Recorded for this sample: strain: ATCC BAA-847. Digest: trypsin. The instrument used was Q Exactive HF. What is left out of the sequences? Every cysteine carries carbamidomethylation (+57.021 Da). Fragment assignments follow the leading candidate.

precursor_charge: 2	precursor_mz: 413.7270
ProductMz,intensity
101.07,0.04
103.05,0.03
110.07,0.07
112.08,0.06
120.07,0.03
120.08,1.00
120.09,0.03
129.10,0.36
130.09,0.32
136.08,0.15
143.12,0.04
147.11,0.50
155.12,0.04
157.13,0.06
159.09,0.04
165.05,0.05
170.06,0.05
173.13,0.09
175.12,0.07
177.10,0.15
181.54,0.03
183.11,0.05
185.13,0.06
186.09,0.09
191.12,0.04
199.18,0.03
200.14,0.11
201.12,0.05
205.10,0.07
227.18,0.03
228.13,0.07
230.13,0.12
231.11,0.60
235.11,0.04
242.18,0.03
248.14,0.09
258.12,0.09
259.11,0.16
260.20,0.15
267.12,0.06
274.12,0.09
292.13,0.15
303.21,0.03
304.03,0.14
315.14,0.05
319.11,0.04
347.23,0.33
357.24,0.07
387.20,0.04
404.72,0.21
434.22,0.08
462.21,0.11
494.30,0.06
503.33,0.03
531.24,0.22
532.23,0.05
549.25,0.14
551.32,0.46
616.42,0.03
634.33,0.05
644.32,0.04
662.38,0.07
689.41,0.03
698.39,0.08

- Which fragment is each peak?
  147.11 [y1]; 260.20 [y2]; 347.23 [y3]; 494.30 [y4]; 551.32 [y5]; 698.39 [y6]; 129.10 [y1-H2O]; 130.09 [y1-NH3]; 242.18 [y2-H2O]; 258.12 [b2-H2O]; 259.11 [b2-NH3]; 315.14 [b3-H2O]; 462.21 [b4-H2O]; 549.25 [b5-H2O]; 101.07 [a1]; 248.14 [a2]; 404.72 [p-H2O^2]; 173.13 [int. SL-CO]; 177.10 [int. FG-CO]; 183.11 [int. SL-H2O]; 201.12 [int. SL]; 205.10 [int. FG]; 235.11 [int. FS]; 274.12 [int. GFS-H2O]; 292.13 [int. GFS]; 120.08 [immonium F]

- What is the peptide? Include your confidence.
  QFGFSLK
Reliability: firm
Not ruled out: n/a

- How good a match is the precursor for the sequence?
  The expected m/z is 413.7265, making the error +1.2 ppm.

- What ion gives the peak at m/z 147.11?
  It is y1 at m/z 147.11: the last residue (K), charge 1+.